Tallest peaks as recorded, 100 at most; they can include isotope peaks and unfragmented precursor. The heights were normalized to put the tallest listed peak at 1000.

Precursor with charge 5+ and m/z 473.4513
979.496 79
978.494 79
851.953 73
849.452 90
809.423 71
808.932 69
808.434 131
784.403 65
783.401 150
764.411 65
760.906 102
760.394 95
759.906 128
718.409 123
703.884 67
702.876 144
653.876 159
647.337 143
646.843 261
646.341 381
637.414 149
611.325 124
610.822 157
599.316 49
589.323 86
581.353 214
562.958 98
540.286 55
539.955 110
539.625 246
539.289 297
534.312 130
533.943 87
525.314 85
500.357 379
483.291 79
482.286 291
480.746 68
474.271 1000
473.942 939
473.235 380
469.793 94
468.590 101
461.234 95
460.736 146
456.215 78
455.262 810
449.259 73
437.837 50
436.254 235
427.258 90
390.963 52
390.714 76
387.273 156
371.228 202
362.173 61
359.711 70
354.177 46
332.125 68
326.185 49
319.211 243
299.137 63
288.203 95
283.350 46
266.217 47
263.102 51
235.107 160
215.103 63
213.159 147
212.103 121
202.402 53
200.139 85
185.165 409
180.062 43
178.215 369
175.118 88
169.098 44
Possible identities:
  VIVDFSSPNIAK(gg)EMHVGHLR | firm, 99%
Modifications: a diglycine remnant of ubiquitin on K12 | Chemical formula: C104H167N31O30S | Monoisotopic mass: 2362.2216 Da | Bonds covered: 15 of 19 | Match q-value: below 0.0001 | Neutral mass: 2362.220 Da
Fragment matches: a2 at 185.165 | y10 2+ at 646.341 | y13 3+ at 539.289 | y4 at 482.286 | y10 2+ isotope at 646.843 | y13 3+ isotope at 539.625 | y5 at 581.353 | y9 2+ at 610.822 | b2 at 213.159 | y11 2+ at 702.876 | y13 2+ at 808.434 | y12 2+ at 759.906 | y9 2+ isotope at 611.325 | y6 at 718.409 | y13 3+ 2nd isotope at 539.955 | y2 at 288.203 | y7 at 849.452 | b4 at 427.258 | y1 at 175.118 | y4 isotope at 483.291 | y8 at 978.494 | y8 isotope at 979.496 | y14 2+ at 851.953 | y6 2+ at 359.711 | y13 2+ isotope at 808.932 | y8-H2O 2+ at 480.746 | SPN internal at 299.137 | VDF internal at 362.173 | y13 3+ 3rd isotope at 540.286

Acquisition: Origin (species): Homo sapiens. The sample: strain: HEK293T; material: cells; genotype: mysterin RING finger mutant (H4014N) overexpression; extract: K-ε-GG ubiquitin remnant peptide enrichment. Proteins were digested with trypsin. Setup: Orbitrap Fusion Lumos, HCD.